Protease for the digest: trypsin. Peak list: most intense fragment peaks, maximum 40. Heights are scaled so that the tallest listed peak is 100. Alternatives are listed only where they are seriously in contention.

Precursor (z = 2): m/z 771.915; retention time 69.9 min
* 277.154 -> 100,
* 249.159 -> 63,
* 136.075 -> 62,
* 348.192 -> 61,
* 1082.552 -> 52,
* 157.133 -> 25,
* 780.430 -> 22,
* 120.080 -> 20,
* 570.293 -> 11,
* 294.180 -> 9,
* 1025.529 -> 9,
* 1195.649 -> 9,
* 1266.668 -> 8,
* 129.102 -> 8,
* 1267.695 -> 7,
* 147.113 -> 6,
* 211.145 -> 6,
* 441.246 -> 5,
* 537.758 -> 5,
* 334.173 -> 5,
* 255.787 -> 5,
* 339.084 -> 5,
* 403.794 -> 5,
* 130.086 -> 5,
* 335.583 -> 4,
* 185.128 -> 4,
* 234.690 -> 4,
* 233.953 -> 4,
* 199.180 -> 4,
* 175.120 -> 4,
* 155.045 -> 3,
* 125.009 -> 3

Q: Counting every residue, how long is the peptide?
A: Its length is 14 residues.

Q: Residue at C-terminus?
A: Lysine, K.

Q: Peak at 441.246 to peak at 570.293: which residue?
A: The gap is 129.047, which matches glutamate (E), residue mass 129.043.

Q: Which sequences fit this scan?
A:
  LYAIGGSTPLEFFK (confidence 99%)

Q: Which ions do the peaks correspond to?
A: 147.11 [y(1)], 294.18 [y(2)], 441.25 [y(3)], 570.29 [y(4)], 780.43 [y(6)], 1025.53 [y(9)], 1082.55 [y(10)], 1195.65 [y(11)], 1266.67 [y(12)], 277.15 [b(2)], 348.19 [b(3)], 129.10 [y(1)-H2O], 130.09 [y(1)-NH3], 249.16 [a(2)], 157.13 [int(AI-CO)], 185.13 [int(AI)], 211.15 [int(PL)], 120.08 [imm(F)], 136.08 [imm(Y)]

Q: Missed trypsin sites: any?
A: Zero.